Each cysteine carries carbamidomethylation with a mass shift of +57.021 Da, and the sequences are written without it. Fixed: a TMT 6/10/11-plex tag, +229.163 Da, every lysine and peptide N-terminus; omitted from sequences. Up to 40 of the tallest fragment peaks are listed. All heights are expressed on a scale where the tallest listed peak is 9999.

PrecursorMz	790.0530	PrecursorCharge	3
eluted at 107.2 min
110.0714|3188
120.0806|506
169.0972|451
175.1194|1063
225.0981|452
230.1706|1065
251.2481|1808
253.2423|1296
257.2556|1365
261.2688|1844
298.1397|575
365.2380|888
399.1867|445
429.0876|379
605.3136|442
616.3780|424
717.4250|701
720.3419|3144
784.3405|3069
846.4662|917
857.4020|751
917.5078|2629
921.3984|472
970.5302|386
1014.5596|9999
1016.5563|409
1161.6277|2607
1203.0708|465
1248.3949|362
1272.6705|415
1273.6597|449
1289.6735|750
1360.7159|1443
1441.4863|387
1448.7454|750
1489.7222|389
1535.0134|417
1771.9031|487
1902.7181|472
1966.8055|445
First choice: YM[Oxidation]EDHSAQFPAETVQTLR - 99%
PTMs: oxidation on M2
Elemental formula: C100[13C]4H159N26[15N]O34S
Precursor mass error: +0.2 ppm
Cleavages seen: 11 of 17
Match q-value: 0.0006
Taxon: Mytilus galloprovincialis
Neutral mass: 2367.137 Da
Order not shown by the fragments: Y1-D4, V14-L17
Matched peaks: 1014.5596 is y9; 110.0714 is imm(H); 720.3419 is b4-CH4SO; 784.3405 is b4; 917.5078 is y8; 1161.6277 is y10; 1360.7159 is y12; 230.1706 is whole tag; 175.1194 is y1; 846.4662 is y7; 365.2380 is a1; 857.4020 is b5-CH4SO; 1289.6735 is y11; 717.4250 is y6; 298.1397 is internal-PAE; 120.0806 is imm(F); 921.3984 is b5; 225.0981 is internal-HS; 169.0972 is internal-PA; 399.1867 is internal-PAET; 605.3136 is b3-CH4SO; 616.3780 is y5; 1272.6705 is y11-NH3

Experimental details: The sample was sourced from Mytilus galloprovincialis. Proteins were digested with trypsin. Note that the instrument was LTQ Orbitrap Elite.